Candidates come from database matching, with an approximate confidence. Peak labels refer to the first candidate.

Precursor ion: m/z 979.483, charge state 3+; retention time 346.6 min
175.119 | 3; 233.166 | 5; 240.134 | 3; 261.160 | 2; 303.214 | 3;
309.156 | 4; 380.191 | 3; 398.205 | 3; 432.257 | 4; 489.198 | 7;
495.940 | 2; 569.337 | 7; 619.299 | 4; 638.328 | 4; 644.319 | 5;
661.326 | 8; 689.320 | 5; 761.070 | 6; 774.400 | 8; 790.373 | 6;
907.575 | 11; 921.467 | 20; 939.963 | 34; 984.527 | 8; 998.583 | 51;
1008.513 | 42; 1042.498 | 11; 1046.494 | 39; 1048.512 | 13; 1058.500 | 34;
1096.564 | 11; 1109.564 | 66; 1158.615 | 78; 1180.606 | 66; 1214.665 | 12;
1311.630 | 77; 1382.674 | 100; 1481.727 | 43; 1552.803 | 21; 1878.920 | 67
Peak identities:
* 1382.67 = y12
* 1311.63 = y11
* 1878.92 = y18
* 1180.61 = y10
* 1109.56 = y9
* 1481.73 = y13
* 1008.51 = y8
* 939.96 = y18++
* 1058.50 = b10
* 1552.80 = y14
* 921.47 = y7
* 1048.51 = y20-NH3++
* 661.33 = b7
* 774.40 = y6
* 233.17 = a2
* 432.26 = y3
* 240.13 = int. APA
* 303.21 = y2
* 398.21 = int. PAASA
* 175.12 = y1
* 261.16 = b2
What it could be:
* FLGQGSAYYAPAASAVAMATSFLNDEKR | 99%
Modifications: none; Molecular formula: C131H198N34O41S; Theoretical neutral mass: 2935.4174 Da; Explained intensity: 69%; Cleavages seen: 15 of 27; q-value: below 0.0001; Source protein: L-lactate dehydrogenase (BN1205_023290, A0A0F7UY31); Measured neutral mass: 2935.427 Da

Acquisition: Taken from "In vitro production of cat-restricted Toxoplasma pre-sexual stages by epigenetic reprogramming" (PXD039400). The study's record names Homo sapiens and Toxoplasma gondii RH. The sample: strain: RH AP2XII-1 mAID / AP2XI-2 mAID; material: infected human foreskin fibroblast cells; genotype: AP2XII-1 and AP2XI-2 conditional double knockdown (auxin-inducible degron); treatment: indole-3-acetic acid (AP2 depletion); time: 48 h; medium: DMEM with 10% fetal bovine serum. The sample was digested using trypsin. MS/MS acquired on Q Exactive HF.